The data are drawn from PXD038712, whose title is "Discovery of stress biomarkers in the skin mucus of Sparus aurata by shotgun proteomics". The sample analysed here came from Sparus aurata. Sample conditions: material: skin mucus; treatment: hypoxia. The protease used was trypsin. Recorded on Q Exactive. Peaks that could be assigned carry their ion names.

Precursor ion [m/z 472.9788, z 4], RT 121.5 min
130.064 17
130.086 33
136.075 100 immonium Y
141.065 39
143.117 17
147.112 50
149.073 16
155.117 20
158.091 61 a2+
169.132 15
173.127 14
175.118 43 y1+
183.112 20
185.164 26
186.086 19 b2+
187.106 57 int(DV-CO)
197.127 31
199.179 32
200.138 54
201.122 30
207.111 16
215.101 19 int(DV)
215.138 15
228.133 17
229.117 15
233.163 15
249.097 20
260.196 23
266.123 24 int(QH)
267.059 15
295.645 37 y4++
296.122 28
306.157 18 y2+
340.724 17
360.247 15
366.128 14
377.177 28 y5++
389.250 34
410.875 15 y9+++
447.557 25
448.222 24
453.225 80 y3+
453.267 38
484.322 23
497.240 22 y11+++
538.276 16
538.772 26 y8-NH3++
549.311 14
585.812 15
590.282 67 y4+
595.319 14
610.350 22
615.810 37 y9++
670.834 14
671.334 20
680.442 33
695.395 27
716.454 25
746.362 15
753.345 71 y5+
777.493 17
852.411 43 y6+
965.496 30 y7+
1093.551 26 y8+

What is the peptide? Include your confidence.
NADVMQHQLVYHFMR
Conf.: confident